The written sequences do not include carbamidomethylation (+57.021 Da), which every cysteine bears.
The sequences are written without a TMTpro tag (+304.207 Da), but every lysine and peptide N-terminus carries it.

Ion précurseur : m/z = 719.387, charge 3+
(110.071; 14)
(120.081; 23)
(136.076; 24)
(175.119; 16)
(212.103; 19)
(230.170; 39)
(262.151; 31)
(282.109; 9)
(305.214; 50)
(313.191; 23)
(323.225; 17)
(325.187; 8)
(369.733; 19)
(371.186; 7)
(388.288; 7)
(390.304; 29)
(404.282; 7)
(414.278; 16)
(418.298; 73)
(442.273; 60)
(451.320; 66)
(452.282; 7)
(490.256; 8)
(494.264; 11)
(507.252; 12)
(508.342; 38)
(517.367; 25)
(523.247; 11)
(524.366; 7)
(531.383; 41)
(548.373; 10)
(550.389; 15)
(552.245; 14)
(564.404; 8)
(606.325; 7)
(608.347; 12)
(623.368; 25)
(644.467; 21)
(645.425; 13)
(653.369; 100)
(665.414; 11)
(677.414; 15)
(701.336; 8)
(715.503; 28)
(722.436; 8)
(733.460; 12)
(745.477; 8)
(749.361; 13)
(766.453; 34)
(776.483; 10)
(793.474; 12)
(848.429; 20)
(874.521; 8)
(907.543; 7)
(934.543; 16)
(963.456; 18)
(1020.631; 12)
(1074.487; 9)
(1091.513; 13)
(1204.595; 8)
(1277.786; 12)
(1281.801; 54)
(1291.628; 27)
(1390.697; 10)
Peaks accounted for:
y1+	175.12
y2+	262.15
y6+	749.36
y7+	848.43
y8+	963.46
y9+	1091.51
y10+	1204.60
y11+	1291.63
y12+	1390.70
b1+	442.27
b3+	653.37
b4+	766.45
y9-NH3+	1074.49
b6-H2O+	934.54
a1+	414.28
PNI internal	325.19
imm. H	110.07
intact tag	305.21
Best candidate: HPNIVSLQDVLMQDSR
Match confidence: 99%
Modifications: only the fixed ones
Matched intensity: 35%
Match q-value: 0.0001
Observed mass: 2155.139 Da
Residues whose order the peaks leave open: P2-N3, L11-D14

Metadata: The sample was obtained from Mus musculus. Proteins were subjected to digestion with trypsin. The instrument in this experiment was Orbitrap Fusion Lumos.